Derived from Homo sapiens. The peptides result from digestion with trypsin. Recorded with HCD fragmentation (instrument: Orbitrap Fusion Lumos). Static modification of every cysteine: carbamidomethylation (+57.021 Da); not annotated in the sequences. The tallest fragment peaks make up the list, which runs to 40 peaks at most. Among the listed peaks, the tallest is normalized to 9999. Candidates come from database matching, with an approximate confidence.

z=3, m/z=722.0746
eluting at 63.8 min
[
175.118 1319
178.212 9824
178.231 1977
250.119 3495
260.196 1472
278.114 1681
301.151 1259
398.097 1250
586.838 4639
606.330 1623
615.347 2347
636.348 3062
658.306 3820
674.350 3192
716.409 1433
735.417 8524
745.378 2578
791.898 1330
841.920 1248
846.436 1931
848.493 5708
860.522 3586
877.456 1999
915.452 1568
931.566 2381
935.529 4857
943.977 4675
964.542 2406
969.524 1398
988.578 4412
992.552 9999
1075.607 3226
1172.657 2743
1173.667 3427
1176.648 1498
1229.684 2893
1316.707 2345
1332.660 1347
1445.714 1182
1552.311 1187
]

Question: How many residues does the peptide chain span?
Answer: 21 residues long.

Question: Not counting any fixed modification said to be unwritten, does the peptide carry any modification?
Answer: Yes, the peptide is modified: acetylation on the N-terminus and a diglycine remnant of ubiquitin on K16.

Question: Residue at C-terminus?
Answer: Lysine, written K.

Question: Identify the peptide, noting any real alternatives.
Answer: (ac)-SGPRPVVLSGPSGAGK(gg)STLLK
Confidence: 98%

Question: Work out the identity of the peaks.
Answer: 992.552: b10 | 735.417: b7 | 848.493: b8 | 935.529: b9 | 586.838: y11++ | 988.578: y9 | 860.522: y7 | 1173.667: y11 isotope | 1075.607: y10 | 636.348: b6 | 1229.684: y12 | 1172.657: y11 | 931.566: y8 | 615.347: y12++ | 1316.707: y13 | 606.330: y12-H2O++ | 1176.648: b12 | 260.196: y2 | 716.409: parent-NH3+++

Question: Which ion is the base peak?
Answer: Ion: b10. m/z: 992.552. Corresponds to the first 10 residues (SGPRPVVLSG), charge 1+.

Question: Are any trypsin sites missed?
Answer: Count: 0.